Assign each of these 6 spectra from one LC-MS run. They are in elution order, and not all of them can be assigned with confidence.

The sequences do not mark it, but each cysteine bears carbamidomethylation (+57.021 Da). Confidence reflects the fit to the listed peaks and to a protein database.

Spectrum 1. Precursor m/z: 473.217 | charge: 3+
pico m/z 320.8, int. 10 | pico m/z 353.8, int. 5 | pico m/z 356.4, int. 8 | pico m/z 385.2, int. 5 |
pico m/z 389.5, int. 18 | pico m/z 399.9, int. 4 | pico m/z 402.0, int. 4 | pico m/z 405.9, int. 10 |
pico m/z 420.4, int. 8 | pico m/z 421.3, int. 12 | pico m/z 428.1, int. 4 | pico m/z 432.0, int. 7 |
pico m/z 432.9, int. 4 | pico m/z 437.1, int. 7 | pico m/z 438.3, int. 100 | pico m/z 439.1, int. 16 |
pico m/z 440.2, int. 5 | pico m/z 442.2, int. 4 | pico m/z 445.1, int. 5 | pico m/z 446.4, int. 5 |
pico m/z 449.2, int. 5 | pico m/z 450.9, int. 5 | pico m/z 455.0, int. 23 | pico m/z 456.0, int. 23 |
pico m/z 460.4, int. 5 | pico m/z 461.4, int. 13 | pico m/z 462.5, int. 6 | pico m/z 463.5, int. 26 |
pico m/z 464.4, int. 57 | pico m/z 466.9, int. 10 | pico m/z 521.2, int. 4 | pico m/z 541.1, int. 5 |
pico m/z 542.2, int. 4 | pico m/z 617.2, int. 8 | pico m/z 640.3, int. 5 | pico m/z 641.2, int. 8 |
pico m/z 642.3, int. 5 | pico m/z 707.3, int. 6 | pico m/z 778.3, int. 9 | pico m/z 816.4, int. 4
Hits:
- HMTNGVAGEESSAK - probable
Intensity explained: 17%
Interpreted peaks:
pico m/z 320.8, int. 10 <b6++> | pico m/z 353.8, int. 5 <?> | pico m/z 356.4, int. 8 <b7++> | pico m/z 385.2, int. 5 <?> |
pico m/z 389.5, int. 18 <y8++> | pico m/z 399.9, int. 4 <?> | pico m/z 402.0, int. 4 <?> | pico m/z 405.9, int. 10 <?> |
pico m/z 420.4, int. 8 <?> | pico m/z 421.3, int. 12 <?> | pico m/z 428.1, int. 4 <?> | pico m/z 432.0, int. 7 <?> |
pico m/z 432.9, int. 4 <?> | pico m/z 437.1, int. 7 <?> | pico m/z 438.3, int. 100 <?> | pico m/z 439.1, int. 16 <?> |
pico m/z 440.2, int. 5 <?> | pico m/z 442.2, int. 4 <?> | pico m/z 445.1, int. 5 <?> | pico m/z 446.4, int. 5 <?> |
pico m/z 449.2, int. 5 <b9++> | pico m/z 450.9, int. 5 <?> | pico m/z 455.0, int. 23 <?> | pico m/z 456.0, int. 23 <?> |
pico m/z 460.4, int. 5 <?> | pico m/z 461.4, int. 13 <?> | pico m/z 462.5, int. 6 <?> | pico m/z 463.5, int. 26 <?> |
pico m/z 464.4, int. 57 <?> | pico m/z 466.9, int. 10 <?> | pico m/z 521.2, int. 4 <y5> | pico m/z 541.1, int. 5 <b5> |
pico m/z 542.2, int. 4 <?> | pico m/z 617.2, int. 8 <?> | pico m/z 640.3, int. 5 <b6> | pico m/z 641.2, int. 8 <y13++> |
pico m/z 642.3, int. 5 <?> | pico m/z 707.3, int. 6 <y7> | pico m/z 778.3, int. 9 <y8> | pico m/z 816.4, int. 4 <?>

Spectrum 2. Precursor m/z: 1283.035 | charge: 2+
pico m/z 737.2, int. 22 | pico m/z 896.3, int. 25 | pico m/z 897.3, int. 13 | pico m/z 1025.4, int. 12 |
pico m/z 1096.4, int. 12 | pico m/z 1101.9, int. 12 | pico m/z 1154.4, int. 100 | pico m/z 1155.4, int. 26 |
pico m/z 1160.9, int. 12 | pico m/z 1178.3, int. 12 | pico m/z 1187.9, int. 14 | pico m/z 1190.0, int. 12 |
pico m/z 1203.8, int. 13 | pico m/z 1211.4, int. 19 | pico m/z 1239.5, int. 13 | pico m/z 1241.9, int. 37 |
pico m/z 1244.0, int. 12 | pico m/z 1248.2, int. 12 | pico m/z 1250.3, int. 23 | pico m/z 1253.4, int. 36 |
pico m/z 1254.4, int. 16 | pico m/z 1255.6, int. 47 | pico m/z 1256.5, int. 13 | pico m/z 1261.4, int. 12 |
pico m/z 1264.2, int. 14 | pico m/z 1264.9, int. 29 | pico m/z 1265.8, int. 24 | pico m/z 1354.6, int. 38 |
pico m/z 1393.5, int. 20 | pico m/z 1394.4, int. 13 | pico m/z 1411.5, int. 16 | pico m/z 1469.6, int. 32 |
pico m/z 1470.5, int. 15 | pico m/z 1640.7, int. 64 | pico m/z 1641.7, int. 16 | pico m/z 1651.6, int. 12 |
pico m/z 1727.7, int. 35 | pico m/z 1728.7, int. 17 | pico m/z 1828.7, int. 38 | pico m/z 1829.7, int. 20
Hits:
- IMDDFDTSGNDTVEEDEFVAGMK - probable
Intensity explained: 65%
Interpreted peaks:
pico m/z 737.2, int. 22 <b6> | pico m/z 896.3, int. 25 <y8> | pico m/z 897.3, int. 13 <?> | pico m/z 1025.4, int. 12 <y9> |
pico m/z 1096.4, int. 12 <b10> | pico m/z 1101.9, int. 12 <?> | pico m/z 1154.4, int. 100 <y10> | pico m/z 1155.4, int. 26 <y10 isotope> |
pico m/z 1160.9, int. 12 <y21++> | pico m/z 1178.3, int. 12 <?> | pico m/z 1187.9, int. 14 <?> | pico m/z 1190.0, int. 12 <?> |
pico m/z 1203.8, int. 13 <?> | pico m/z 1211.4, int. 19 <b11> | pico m/z 1239.5, int. 13 <?> | pico m/z 1241.9, int. 37 <?> |
pico m/z 1244.0, int. 12 <?> | pico m/z 1248.2, int. 12 <?> | pico m/z 1250.3, int. 23 <?> | pico m/z 1253.4, int. 36 <y11> |
pico m/z 1254.4, int. 16 <y11 isotope> | pico m/z 1255.6, int. 47 <?> | pico m/z 1256.5, int. 13 <?> | pico m/z 1261.4, int. 12 <?> |
pico m/z 1264.2, int. 14 <?> | pico m/z 1264.9, int. 29 <?> | pico m/z 1265.8, int. 24 <?> | pico m/z 1354.6, int. 38 <y12> |
pico m/z 1393.5, int. 20 <b13-H2O> | pico m/z 1394.4, int. 13 <?> | pico m/z 1411.5, int. 16 <b13> | pico m/z 1469.6, int. 32 <y13> |
pico m/z 1470.5, int. 15 <y13 isotope> | pico m/z 1640.7, int. 64 <y15> | pico m/z 1641.7, int. 16 <y15 isotope> | pico m/z 1651.6, int. 12 <b15-H2O> |
pico m/z 1727.7, int. 35 <y16> | pico m/z 1728.7, int. 17 <y16 isotope> | pico m/z 1828.7, int. 38 <y17> | pico m/z 1829.7, int. 20 <y17 isotope>

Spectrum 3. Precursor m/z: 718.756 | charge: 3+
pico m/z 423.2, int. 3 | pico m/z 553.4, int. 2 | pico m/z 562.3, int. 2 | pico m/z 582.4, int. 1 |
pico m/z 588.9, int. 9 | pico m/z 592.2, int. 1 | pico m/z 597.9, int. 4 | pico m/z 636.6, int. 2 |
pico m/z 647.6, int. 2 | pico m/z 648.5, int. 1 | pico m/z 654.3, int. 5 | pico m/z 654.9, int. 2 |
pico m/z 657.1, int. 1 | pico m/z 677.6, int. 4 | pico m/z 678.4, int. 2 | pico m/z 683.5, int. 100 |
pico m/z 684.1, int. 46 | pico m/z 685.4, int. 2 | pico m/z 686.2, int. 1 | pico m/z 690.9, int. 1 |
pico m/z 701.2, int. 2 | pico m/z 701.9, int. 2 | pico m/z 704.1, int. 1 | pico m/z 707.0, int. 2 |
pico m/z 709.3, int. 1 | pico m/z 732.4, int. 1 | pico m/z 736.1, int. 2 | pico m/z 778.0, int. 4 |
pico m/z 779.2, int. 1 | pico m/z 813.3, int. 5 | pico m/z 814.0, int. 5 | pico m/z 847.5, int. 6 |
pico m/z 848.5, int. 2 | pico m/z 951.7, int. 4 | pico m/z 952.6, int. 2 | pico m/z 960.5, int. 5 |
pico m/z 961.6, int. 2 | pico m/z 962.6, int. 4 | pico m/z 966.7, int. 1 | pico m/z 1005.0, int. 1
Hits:
- LVAGGLAGAIAQTAIYPIDLVK - uncertain
Interpreted peaks:
pico m/z 423.2, int. 3 <?> | pico m/z 553.4, int. 2 <b13-H2O++> | pico m/z 562.3, int. 2 <?> | pico m/z 582.4, int. 1 <?> |
pico m/z 588.9, int. 9 <b14-H2O++> | pico m/z 592.2, int. 1 <?> | pico m/z 597.9, int. 4 <b14++> | pico m/z 636.6, int. 2 <?> |
pico m/z 647.6, int. 2 <?> | pico m/z 648.5, int. 1 <?> | pico m/z 654.3, int. 5 <?> | pico m/z 654.9, int. 2 <?> |
pico m/z 657.1, int. 1 <?> | pico m/z 677.6, int. 4 <?> | pico m/z 678.4, int. 2 <?> | pico m/z 683.5, int. 100 <?> |
pico m/z 684.1, int. 46 <y6> | pico m/z 685.4, int. 2 <?> | pico m/z 686.2, int. 1 <?> | pico m/z 690.9, int. 1 <?> |
pico m/z 701.2, int. 2 <?> | pico m/z 701.9, int. 2 <?> | pico m/z 704.1, int. 1 <?> | pico m/z 707.0, int. 2 <?> |
pico m/z 709.3, int. 1 <?> | pico m/z 732.4, int. 1 <?> | pico m/z 736.1, int. 2 <?> | pico m/z 778.0, int. 4 <y15-H2O++> |
pico m/z 779.2, int. 1 <?> | pico m/z 813.3, int. 5 <?> | pico m/z 814.0, int. 5 <?> | pico m/z 847.5, int. 6 <y7> |
pico m/z 848.5, int. 2 <y7 isotope> | pico m/z 951.7, int. 4 <?> | pico m/z 952.6, int. 2 <?> | pico m/z 960.5, int. 5 <y8> |
pico m/z 961.6, int. 2 <y8 isotope> | pico m/z 962.6, int. 4 <y20-H2O++> | pico m/z 966.7, int. 1 <?> | pico m/z 1005.0, int. 1 <?>

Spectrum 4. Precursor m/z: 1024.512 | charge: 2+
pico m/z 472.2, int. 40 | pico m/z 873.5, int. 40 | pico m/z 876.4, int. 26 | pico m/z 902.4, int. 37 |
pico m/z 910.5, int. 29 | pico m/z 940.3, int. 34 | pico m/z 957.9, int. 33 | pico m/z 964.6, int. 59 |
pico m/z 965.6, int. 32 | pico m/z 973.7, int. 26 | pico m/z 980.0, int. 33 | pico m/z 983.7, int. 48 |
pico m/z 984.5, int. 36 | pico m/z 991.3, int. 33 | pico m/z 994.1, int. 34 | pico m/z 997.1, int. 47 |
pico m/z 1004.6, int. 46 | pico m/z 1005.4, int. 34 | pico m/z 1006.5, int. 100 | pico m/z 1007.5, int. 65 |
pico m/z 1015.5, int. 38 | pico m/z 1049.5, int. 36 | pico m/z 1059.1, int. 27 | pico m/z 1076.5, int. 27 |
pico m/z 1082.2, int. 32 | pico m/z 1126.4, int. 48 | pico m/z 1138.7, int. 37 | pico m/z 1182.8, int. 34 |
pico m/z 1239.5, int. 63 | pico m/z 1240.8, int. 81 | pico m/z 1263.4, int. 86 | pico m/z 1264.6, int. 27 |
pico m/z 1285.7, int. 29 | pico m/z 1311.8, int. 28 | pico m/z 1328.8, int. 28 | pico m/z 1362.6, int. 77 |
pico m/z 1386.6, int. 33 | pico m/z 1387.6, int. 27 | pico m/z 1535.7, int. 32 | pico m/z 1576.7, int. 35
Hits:
- EDGLASIVDVM[Oxidation]TSELPVEK - probable
Intensity explained: 21%
Interpreted peaks:
pico m/z 472.2, int. 40 <y4> | pico m/z 873.5, int. 40 <?> | pico m/z 876.4, int. 26 <?> | pico m/z 902.4, int. 37 <y8> |
pico m/z 910.5, int. 29 <?> | pico m/z 940.3, int. 34 <?> | pico m/z 957.9, int. 33 <?> | pico m/z 964.6, int. 59 <?> |
pico m/z 965.6, int. 32 <?> | pico m/z 973.7, int. 26 <?> | pico m/z 980.0, int. 33 <?> | pico m/z 983.7, int. 48 <?> |
pico m/z 984.5, int. 36 <?> | pico m/z 991.3, int. 33 <?> | pico m/z 994.1, int. 34 <?> | pico m/z 997.1, int. 47 <?> |
pico m/z 1004.6, int. 46 <?> | pico m/z 1005.4, int. 34 <?> | pico m/z 1006.5, int. 100 <?> | pico m/z 1007.5, int. 65 <?> |
pico m/z 1015.5, int. 38 <p-H2O++> | pico m/z 1049.5, int. 36 <y9> | pico m/z 1059.1, int. 27 <?> | pico m/z 1076.5, int. 27 <?> |
pico m/z 1082.2, int. 32 <?> | pico m/z 1126.4, int. 48 <?> | pico m/z 1138.7, int. 37 <?> | pico m/z 1182.8, int. 34 <?> |
pico m/z 1239.5, int. 63 <?> | pico m/z 1240.8, int. 81 <?> | pico m/z 1263.4, int. 86 <y11> | pico m/z 1264.6, int. 27 <?> |
pico m/z 1285.7, int. 29 <?> | pico m/z 1311.8, int. 28 <?> | pico m/z 1328.8, int. 28 <?> | pico m/z 1362.6, int. 77 <y12> |
pico m/z 1386.6, int. 33 <?> | pico m/z 1387.6, int. 27 <?> | pico m/z 1535.7, int. 32 <?> | pico m/z 1576.7, int. 35 <b15>

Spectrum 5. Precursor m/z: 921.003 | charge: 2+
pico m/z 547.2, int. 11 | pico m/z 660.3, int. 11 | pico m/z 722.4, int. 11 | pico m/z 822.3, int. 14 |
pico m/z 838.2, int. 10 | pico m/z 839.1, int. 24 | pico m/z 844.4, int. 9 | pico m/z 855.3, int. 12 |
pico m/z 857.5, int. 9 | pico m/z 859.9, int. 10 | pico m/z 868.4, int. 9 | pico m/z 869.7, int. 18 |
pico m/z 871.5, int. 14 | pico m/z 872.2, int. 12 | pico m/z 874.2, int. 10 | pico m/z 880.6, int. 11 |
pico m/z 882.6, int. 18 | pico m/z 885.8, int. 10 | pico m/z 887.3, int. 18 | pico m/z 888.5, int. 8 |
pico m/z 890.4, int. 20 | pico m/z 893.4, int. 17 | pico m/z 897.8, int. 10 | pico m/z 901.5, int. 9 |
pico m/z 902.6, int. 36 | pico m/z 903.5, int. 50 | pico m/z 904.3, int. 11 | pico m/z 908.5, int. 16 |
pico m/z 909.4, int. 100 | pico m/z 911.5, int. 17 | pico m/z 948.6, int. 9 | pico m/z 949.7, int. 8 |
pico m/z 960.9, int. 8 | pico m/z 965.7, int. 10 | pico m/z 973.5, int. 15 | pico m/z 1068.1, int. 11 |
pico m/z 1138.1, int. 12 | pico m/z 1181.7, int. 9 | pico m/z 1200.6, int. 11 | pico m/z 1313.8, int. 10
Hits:
- VVESIIGGIEALLDEGAR - probable
Intensity explained: 16%
Interpreted peaks:
pico m/z 547.2, int. 11 <y5> | pico m/z 660.3, int. 11 <y6> | pico m/z 722.4, int. 11 <?> | pico m/z 822.3, int. 14 <?> |
pico m/z 838.2, int. 10 <?> | pico m/z 839.1, int. 24 <?> | pico m/z 844.4, int. 9 <y8> | pico m/z 855.3, int. 12 <?> |
pico m/z 857.5, int. 9 <?> | pico m/z 859.9, int. 10 <?> | pico m/z 868.4, int. 9 <b9> | pico m/z 869.7, int. 18 <?> |
pico m/z 871.5, int. 14 <y17++> | pico m/z 872.2, int. 12 <?> | pico m/z 874.2, int. 10 <?> | pico m/z 880.6, int. 11 <?> |
pico m/z 882.6, int. 18 <?> | pico m/z 885.8, int. 10 <?> | pico m/z 887.3, int. 18 <?> | pico m/z 888.5, int. 8 <?> |
pico m/z 890.4, int. 20 <?> | pico m/z 893.4, int. 17 <?> | pico m/z 897.8, int. 10 <?> | pico m/z 901.5, int. 9 <?> |
pico m/z 902.6, int. 36 <?> | pico m/z 903.5, int. 50 <?> | pico m/z 904.3, int. 11 <?> | pico m/z 908.5, int. 16 <?> |
pico m/z 909.4, int. 100 <?> | pico m/z 911.5, int. 17 <?> | pico m/z 948.6, int. 9 <?> | pico m/z 949.7, int. 8 <?> |
pico m/z 960.9, int. 8 <?> | pico m/z 965.7, int. 10 <?> | pico m/z 973.5, int. 15 <y9> | pico m/z 1068.1, int. 11 <?> |
pico m/z 1138.1, int. 12 <?> | pico m/z 1181.7, int. 9 <b12> | pico m/z 1200.6, int. 11 <y12> | pico m/z 1313.8, int. 10 <y13>

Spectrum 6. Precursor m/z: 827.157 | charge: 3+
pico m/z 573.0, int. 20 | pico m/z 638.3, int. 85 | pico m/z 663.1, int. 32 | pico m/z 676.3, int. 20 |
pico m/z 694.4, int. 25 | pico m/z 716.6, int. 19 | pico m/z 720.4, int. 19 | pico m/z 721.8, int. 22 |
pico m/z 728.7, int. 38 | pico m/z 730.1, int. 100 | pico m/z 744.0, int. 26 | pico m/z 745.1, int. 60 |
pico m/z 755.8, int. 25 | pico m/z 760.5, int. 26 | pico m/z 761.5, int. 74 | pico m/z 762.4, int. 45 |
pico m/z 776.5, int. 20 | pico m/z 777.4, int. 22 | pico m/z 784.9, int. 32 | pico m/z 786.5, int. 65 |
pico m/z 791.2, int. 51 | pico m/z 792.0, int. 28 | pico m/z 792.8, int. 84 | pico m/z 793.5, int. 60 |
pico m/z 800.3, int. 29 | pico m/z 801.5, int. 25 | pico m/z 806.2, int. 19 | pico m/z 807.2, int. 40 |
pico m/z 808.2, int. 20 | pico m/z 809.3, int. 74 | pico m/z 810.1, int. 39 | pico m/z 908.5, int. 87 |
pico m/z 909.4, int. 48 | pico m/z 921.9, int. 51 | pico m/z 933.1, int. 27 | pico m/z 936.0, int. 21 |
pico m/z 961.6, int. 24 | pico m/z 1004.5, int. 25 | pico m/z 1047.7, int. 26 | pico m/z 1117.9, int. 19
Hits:
- LGIQLLPLLPISEALFPDVGFVK - uncertain
Interpreted peaks:
pico m/z 573.0, int. 20 <?> | pico m/z 638.3, int. 85 <b6> | pico m/z 663.1, int. 32 <?> | pico m/z 676.3, int. 20 <?> |
pico m/z 694.4, int. 25 <b13++> | pico m/z 716.6, int. 19 <?> | pico m/z 720.4, int. 19 <?> | pico m/z 721.8, int. 22 <?> |
pico m/z 728.7, int. 38 <?> | pico m/z 730.1, int. 100 <b14++> | pico m/z 744.0, int. 26 <?> | pico m/z 745.1, int. 60 <?> |
pico m/z 755.8, int. 25 <?> | pico m/z 760.5, int. 26 <?> | pico m/z 761.5, int. 74 <y7> | pico m/z 762.4, int. 45 <y7 isotope> |
pico m/z 776.5, int. 20 <?> | pico m/z 777.4, int. 22 <b15-H2O++> | pico m/z 784.9, int. 32 <?> | pico m/z 786.5, int. 65 <b15++> |
pico m/z 791.2, int. 51 <?> | pico m/z 792.0, int. 28 <?> | pico m/z 792.8, int. 84 <?> | pico m/z 793.5, int. 60 <?> |
pico m/z 800.3, int. 29 <?> | pico m/z 801.5, int. 25 <?> | pico m/z 806.2, int. 19 <?> | pico m/z 807.2, int. 40 <?> |
pico m/z 808.2, int. 20 <?> | pico m/z 809.3, int. 74 <?> | pico m/z 810.1, int. 39 <?> | pico m/z 908.5, int. 87 <y8> |
pico m/z 909.4, int. 48 <y8 isotope> | pico m/z 921.9, int. 51 <y17++> | pico m/z 933.1, int. 27 <?> | pico m/z 936.0, int. 21 <?> |
pico m/z 961.6, int. 24 <b9> | pico m/z 1004.5, int. 25 <y9-NH3> | pico m/z 1047.7, int. 26 <?> | pico m/z 1117.9, int. 19 <b21++>

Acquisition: Protease used: trypsin. The peptide ions were fragmented by CID. Fragment m/z values are accurate only to about 0.5.